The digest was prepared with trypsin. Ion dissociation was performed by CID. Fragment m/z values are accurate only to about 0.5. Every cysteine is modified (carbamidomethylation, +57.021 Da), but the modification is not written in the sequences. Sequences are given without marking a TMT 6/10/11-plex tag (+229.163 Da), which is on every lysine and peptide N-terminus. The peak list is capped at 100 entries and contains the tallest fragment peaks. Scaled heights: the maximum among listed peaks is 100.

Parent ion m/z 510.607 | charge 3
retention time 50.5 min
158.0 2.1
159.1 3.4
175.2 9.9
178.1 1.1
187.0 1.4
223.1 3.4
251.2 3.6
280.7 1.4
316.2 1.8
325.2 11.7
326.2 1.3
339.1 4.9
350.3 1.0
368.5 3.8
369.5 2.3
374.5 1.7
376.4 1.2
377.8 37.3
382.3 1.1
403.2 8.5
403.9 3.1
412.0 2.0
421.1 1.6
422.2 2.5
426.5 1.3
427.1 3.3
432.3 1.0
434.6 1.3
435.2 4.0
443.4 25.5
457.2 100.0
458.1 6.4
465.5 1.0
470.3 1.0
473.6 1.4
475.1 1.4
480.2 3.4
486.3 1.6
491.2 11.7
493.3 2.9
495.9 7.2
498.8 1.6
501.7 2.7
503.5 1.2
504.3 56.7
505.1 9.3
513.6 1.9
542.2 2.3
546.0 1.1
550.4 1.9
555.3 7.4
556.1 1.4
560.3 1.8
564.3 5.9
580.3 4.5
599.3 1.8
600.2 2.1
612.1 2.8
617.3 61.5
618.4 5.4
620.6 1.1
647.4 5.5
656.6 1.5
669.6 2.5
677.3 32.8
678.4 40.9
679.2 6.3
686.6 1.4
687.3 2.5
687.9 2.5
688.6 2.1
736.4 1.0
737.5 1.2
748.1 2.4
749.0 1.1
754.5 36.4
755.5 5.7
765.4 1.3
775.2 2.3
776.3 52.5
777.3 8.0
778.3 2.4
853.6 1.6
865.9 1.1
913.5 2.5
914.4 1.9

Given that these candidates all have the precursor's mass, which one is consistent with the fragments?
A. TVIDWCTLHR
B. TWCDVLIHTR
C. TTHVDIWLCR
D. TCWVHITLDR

TCWVHITLDR (D). Tally of matched b and y ions: 5 for A, 7 for B, 6 for C and 18 for D.

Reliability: secure
Fragment annotation: 457.2 b5²⁺, 617.3 y5, 504.3 y4, 776.3 b4, 678.4 b9²⁺, 377.8 y6²⁺, 754.5 y6, 677.3 b3, 491.2 b2, 175.2 y1, 403.2 y3, 777.3 b4+i, 564.3 b7²⁺, 755.5 y6+i, 618.4 y5+i, 159.1 immonium W, 913.5 b5